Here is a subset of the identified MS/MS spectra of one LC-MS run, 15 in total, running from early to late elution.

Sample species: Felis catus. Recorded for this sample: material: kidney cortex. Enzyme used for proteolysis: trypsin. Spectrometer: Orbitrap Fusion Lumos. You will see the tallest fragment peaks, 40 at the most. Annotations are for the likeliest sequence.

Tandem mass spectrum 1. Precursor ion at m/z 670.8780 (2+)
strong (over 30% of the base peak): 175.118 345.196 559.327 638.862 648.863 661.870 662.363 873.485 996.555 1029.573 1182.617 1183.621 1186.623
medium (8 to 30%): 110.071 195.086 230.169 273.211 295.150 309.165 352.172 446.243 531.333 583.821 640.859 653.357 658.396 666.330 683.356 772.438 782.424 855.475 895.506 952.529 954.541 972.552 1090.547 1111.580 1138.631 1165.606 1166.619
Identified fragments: 110.071 (immonium H), 175.118 (y1), 195.086 (int GH), 230.169 (whole tag), 295.150 (y2-NH3), 345.196 (b1), 352.172 (y3-NH3), 446.243 (b2), 531.333 (a3), 559.327 (b3), 583.821 (b9²⁺), 658.396 (b4), 661.870 (precursor-H2O²⁺), 662.363 (precursor-NH3²⁺), 666.330 (y6-NH3), 683.356 (y6), 772.438 (b5), 782.424 (y7), 855.475 (b6-H2O), 873.485 (b6), 895.506 (y8), 954.541 (b7-H2O), 972.552 (b7), 996.555 (y9), 1029.573 (b8)
First choice: (+229.16)-DTLVNTVGHR - confident
Precursor error: +0.3 ppm | Matched intensity: 62% | Protein match: Enoyl-CoA delta isomerase 1 (ECI1, A0ABI7WFY7)

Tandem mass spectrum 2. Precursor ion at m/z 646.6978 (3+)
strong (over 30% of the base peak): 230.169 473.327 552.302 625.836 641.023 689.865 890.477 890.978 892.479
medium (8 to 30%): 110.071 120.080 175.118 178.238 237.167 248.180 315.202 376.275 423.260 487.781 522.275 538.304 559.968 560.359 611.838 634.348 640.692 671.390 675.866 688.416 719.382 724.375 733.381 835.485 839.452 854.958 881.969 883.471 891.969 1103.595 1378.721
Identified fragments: 120.080 (immonium F), 230.169 (whole tag), 237.167 (y2²⁺), 315.202 (b3-NH3²⁺), 376.275 (y1), 473.327 (y2), 560.359 (y3), 640.692 (precursor-H2O³⁺), 641.023 (precursor-NH3³⁺), 689.865 (b10²⁺), 724.375 (b11-H2O²⁺), 733.381 (b11²⁺), 1378.721 (b10)
First choice: (+229.16)-FRLDRGDTTSSPK(+229.16) - probable
Precursor error: -1.1 ppm | Matched intensity: 37% | Protein match: IF rod domain-containing protein (SYNM, A0ABI7WH75)

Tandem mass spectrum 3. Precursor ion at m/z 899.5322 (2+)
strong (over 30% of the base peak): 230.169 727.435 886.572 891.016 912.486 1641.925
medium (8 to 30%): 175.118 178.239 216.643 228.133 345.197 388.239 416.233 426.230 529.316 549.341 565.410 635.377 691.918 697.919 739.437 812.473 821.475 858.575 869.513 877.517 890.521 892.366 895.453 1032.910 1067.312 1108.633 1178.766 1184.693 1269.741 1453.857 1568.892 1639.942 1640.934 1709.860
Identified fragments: 175.118 (y1), 230.169 (whole tag), 345.197 (b1), 388.239 (a2), 416.233 (b2), 529.316 (b3), 549.341 (b6²⁺), 635.377 (y9²⁺), 691.918 (y10²⁺), 697.919 (b9²⁺), 727.435 (y11²⁺), 739.437 (b10-H2O²⁺), 812.473 (b11²⁺), 858.575 (a4), 886.572 (b4), 890.521 (precursor-H2O²⁺), 891.016 (precursor-NH3²⁺), 895.453 (y8-NH3), 912.486 (y8), 1184.693 (b7), 1269.741 (y9), 1453.857 (y11)
First choice: (+229.16)-DALK(+229.16)PNSPLTQR - confident
Precursor error: -0.9 ppm | Matched intensity: 70% | Protein match: Tetratricopeptide repeat protein 38 (TTC38, A0ABI8A2Z4)

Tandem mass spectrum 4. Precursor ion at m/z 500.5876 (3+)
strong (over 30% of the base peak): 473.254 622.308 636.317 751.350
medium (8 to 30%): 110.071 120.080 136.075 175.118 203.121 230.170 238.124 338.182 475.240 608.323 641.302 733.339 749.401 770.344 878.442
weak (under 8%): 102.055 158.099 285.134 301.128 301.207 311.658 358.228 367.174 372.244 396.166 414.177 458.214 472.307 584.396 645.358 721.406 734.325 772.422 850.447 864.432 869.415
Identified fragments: 102.055 (immonium E), 110.071 (immonium H), 120.080 (immonium F), 136.075 (immonium Y), 175.118 (y1), 230.170 (whole tag), 238.124 (y3²⁺), 285.134 (int FH), 301.128 (int HY), 301.207 (b1), 311.658 (y4²⁺), 338.182 (y2), 358.228 (b2), 367.174 (y5-H2O²⁺), 396.166 (int EFH-H2O), 414.177 (int EFH), 458.214 (y3-NH3), 473.254 (b3), 475.240 (y3), 608.323 (a4), 622.308 (y4), 636.317 (b4), 721.406 (a5), 733.339 (y5-H2O), 734.325 (y5-NH3), 749.401 (b5), 751.350 (y5), 850.447 (a6), 864.432 (y6), 878.442 (b6)
First choice: (+229.16)-AGDYIEFHYR - confident
Precursor error: +0.1 ppm | Matched intensity: 88% | Protein match: Complement C3 (C3, A0ABI8ASK7)

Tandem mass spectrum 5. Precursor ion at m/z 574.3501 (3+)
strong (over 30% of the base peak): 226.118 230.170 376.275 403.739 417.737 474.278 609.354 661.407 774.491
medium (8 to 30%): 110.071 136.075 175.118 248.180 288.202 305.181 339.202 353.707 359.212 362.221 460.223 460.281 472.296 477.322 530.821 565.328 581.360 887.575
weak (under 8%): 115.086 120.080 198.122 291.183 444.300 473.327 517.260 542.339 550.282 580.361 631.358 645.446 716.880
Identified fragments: 110.071 (immonium H), 198.122 (int PQ-CO), 226.118 (int PQ), 230.170 (whole tag), 305.181 (b3²⁺), 339.202 (int PQL), 353.707 (b4²⁺), 359.212 (b1), 376.275 (y1), 417.737 (b5²⁺), 472.296 (b2), 474.278 (b6²⁺), 477.322 (y2), 530.821 (b7²⁺), 565.328 (b8-H2O²⁺), 581.360 (a3), 609.354 (b3), 661.407 (y4), 774.491 (y5), 887.575 (y6)
First choice: (+229.16)-ELHPQLLSPTK(+229.16) - confident
Precursor error: -0.2 ppm | Matched intensity: 74% | Protein match: GDP/GTP exchange factor Sec2 N-terminal domain-containing protein (RAB3IL1, A0ABI7ZVQ7)

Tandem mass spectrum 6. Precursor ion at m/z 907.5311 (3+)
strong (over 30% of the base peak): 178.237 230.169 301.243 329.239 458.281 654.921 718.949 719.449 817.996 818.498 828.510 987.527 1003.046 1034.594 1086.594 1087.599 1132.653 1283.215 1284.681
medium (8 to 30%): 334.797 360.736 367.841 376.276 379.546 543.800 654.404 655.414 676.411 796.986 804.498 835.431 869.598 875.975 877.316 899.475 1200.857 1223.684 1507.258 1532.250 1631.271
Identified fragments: 230.169 (whole tag), 301.243 (a1), 329.239 (b1), 376.276 (y1), 458.281 (b2), 543.800 (y9²⁺), 654.404 (b4), 654.921 (b8²⁺), 676.411 (y5), 718.949 (b9²⁺), 719.449 (b9²⁺ 13C), 817.996 (b11²⁺), 818.498 (b11²⁺ 13C), 1086.594 (y9), 1087.599 (y9 13C), 1284.681 (y11)
First choice: (+229.16)-VEPVPVTK(+229.16)QPTPPSEAAASK(+229.16) - probable
Precursor error: -0.5 ppm | Matched intensity: 50% | Protein match: Ribosome receptor lysine/proline rich domain-containing protein (KTN1, A0ABI7YP03)

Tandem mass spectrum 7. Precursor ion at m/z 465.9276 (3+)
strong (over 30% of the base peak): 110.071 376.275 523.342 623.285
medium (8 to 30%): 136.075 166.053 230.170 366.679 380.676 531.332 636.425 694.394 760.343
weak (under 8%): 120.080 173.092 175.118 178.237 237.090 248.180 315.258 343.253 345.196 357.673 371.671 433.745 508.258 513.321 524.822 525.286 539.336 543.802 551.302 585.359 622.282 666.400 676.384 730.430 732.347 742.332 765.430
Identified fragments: 110.071 (immonium H), 120.080 (immonium F), 136.075 (immonium Y), 230.170 (whole tag), 345.196 (b1), 371.671 (b4-H2O²⁺), 376.275 (y1), 380.676 (b4²⁺), 508.258 (b2), 523.342 (y2), 623.285 (b3), 636.425 (y3), 732.347 (a4), 742.332 (b4-H2O), 760.343 (b4)
First choice: (+229.16)-DYDHLFK(+229.16) - confident
Precursor error: +0.7 ppm | Matched intensity: 72% | Protein match: RAB35, member RAS onco family (RAB35, A0ABI7ZWB6)

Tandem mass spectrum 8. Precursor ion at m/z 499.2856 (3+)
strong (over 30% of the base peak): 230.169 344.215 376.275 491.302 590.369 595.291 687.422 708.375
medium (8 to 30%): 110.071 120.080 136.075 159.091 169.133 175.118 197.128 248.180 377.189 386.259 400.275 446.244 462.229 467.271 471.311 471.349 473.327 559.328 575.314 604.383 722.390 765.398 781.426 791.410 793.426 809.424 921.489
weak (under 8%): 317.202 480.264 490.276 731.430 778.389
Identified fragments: 136.075 (immonium Y), 169.133 (int PV-CO), 197.128 (int PV), 230.169 (whole tag), 317.202 (b1), 344.215 (y4²⁺), 376.275 (y1), 480.264 (b2), 491.302 (y2), 590.369 (y3), 595.291 (b3), 687.422 (y4), 708.375 (b4), 781.426 (a5), 791.410 (b5-H2O), 809.424 (b5)
First choice: (+229.16)-SYDLTPVDK(+229.16) - confident
Precursor error: +0.9 ppm | Matched intensity: 64% | Protein match: Sec1 family domain containing 1 (SCFD1, A0ABI7YZY4)

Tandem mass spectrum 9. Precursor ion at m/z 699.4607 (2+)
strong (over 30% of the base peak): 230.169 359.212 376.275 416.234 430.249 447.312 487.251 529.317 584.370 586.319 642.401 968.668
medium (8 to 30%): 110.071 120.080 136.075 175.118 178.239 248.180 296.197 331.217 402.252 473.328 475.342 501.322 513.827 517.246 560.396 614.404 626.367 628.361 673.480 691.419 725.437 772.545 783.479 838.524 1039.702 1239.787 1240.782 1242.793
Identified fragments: 230.169 (whole tag), 296.197 (int PVV), 331.217 (a1), 359.212 (b1), 376.275 (y1), 402.252 (a2), 430.249 (b2), 447.312 (y2), 560.396 (y3), 626.367 (b4), 673.480 (y4), 725.437 (b5), 772.545 (y5), 838.524 (b6), 968.668 (y7), 1039.702 (y8)
First choice: (+229.16)-EAPVVILAK(+229.16) - confident
Precursor error: +0.7 ppm | Matched intensity: 46% | Protein match: leucine--tRNA ligase (LARS2, A0ABI8AK45)

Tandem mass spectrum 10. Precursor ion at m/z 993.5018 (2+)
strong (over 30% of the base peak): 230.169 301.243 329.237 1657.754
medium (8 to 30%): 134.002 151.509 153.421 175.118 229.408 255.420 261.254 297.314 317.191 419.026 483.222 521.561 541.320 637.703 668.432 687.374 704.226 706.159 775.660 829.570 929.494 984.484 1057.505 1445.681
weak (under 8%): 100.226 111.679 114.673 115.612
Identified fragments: 175.118 (y1), 230.169 (whole tag), 301.243 (a1), 317.191 (y3), 329.237 (b1), 541.320 (b3), 687.374 (y7), 929.494 (y9), 984.484 (precursor-H2O²⁺), 1057.505 (b8), 1445.681 (y14), 1657.754 (y16)
First choice: (+229.16)-VPDSGNEEIEAAVEAAR - probable
Precursor error: -0.7 ppm | Matched intensity: 65% | Protein match: Aldehyde dehydrogenase domain-containing protein (ALDH8A1, A0ABI7X8L8)

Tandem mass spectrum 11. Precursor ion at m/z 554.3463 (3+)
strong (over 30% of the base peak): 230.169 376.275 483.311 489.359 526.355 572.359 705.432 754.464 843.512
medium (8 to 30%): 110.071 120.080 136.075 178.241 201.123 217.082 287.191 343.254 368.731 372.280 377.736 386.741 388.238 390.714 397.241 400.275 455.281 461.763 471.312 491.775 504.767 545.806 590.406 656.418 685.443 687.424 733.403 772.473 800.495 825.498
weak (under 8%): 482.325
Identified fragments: 201.123 (int LS), 217.082 (int DT), 230.169 (whole tag), 287.191 (y3-NH3²⁺), 343.254 (b1), 376.275 (y1), 471.312 (b2), 489.359 (y2), 572.359 (b3), 590.406 (y3), 685.443 (b4), 687.424 (y4-H2O), 705.432 (y4), 754.464 (b5-H2O), 772.473 (b5), 825.498 (b6-H2O), 843.512 (b6)
First choice: (+229.16)-IQTLSAIDTIK(+229.16) - confident
Precursor error: -0.4 ppm | Matched intensity: 53% | Protein match: Galectin (A0ABI7ZK00)

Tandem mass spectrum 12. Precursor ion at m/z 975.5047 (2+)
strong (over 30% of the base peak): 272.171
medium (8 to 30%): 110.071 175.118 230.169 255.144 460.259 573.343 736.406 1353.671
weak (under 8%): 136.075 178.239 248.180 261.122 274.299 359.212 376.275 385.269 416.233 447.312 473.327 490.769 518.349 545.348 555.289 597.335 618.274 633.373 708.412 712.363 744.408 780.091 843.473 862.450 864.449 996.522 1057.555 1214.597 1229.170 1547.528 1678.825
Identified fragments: 136.075 (immonium Y), 175.118 (y1), 230.169 (whole tag), 255.144 (y2-NH3), 261.122 (int YP), 272.171 (y2), 359.212 (b1), 460.259 (b2), 545.348 (a3), 573.343 (b3), 597.335 (y5), 618.274 (int PYLED), 708.412 (a4), 712.363 (y6), 736.406 (b4), 996.522 (b6), 1214.597 (y10), 1353.671 (b9), 1678.825 (b12)
First choice: (+229.16)-ETIYPYLEDIPDPR - confident
Precursor error: -1.9 ppm | Matched intensity: 76% | Protein match: Pantetheinase (VNN1, A0ABI7XA64)

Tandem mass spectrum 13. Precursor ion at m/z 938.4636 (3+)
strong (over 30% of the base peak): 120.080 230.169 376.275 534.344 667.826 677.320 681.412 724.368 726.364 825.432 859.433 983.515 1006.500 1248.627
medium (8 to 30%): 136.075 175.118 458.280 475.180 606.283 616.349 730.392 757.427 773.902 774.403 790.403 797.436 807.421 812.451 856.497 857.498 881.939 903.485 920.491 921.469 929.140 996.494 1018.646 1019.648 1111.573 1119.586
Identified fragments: 120.080 (immonium F), 136.075 (immonium Y), 230.169 (whole tag), 376.275 (y1), 458.280 (b2), 534.344 (y3), 616.349 (b4), 681.412 (y4), 730.392 (b5), 812.451 (y5), 859.433 (b6), 983.515 (y7), 1006.500 (b7), 1111.573 (y8), 1119.586 (b8), 1248.627 (b9)
First choice: (+229.16)-DISANEFLEFGSYQGNMFGTK(+229.16) - confident
Precursor error: -3.3 ppm | Matched intensity: 52% | Protein match: 55 kDa erythrocyte membrane protein (MPP1, A0ABI7VTB0)

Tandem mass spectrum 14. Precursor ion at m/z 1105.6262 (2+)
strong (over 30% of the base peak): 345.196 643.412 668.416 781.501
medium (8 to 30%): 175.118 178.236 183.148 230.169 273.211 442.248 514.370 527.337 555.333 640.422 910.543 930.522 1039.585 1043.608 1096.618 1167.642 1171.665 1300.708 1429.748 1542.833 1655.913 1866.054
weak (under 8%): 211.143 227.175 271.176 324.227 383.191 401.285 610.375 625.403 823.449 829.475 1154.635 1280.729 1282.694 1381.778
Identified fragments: 175.118 (y1), 183.148 (int PL-CO), 211.143 (int PL), 227.175 (int LL), 230.169 (whole tag), 271.176 (y2-NH3), 324.227 (int PLL), 345.196 (b1), 401.285 (y3), 442.248 (b2), 514.370 (y4), 527.337 (a3), 555.333 (b3), 625.403 (y5-H2O), 640.422 (a4), 643.412 (y5), 668.416 (b4), 781.501 (b5), 829.475 (y7), 910.543 (b6), 930.522 (y8), 1039.585 (b7), 1043.608 (y9), 1096.618 (precursor-H2O²⁺), 1154.635 (y10-NH3), 1167.642 (b8), 1171.665 (y10), 1280.729 (b9), 1282.694 (y11-H2O), 1300.708 (y11), 1381.778 (b10), 1429.748 (y12), 1542.833 (y13), 1655.913 (y14), 1866.054 (y16)
First choice: (+229.16)-DPLLLEEQLTADEILIR - confident
Precursor error: -1.4 ppm | Matched intensity: 92% | Protein match: Glutaryl-CoA dehydrogenase, mitochondrial (GCDH, A0ABI8ARR6)

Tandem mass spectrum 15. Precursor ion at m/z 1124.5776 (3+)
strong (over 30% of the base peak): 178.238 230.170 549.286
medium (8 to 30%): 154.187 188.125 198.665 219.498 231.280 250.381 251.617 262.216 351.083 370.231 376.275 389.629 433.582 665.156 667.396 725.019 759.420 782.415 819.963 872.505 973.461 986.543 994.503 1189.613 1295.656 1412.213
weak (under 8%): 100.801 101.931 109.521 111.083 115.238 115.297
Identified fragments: 230.170 (whole tag), 376.275 (y1), 549.286 (b3), 667.396 (y3), 759.420 (b5), 782.415 (y4), 872.505 (b6), 973.461 (y14²⁺), 986.543 (b7), 994.503 (y6), 1189.613 (b19²⁺), 1295.656 (b21²⁺), 1412.213 (y22²⁺)
First choice: (+229.16)-GFDPLLNLVLDGTVEYMRDPDDQYK(+229.16) - probable
Precursor error: -1.5 ppm | Matched intensity: 56% | Protein match: LSM7 homolog, U6 small nuclear RNA and mRNA degradation associated (LSM7, A0ABI7YHN9)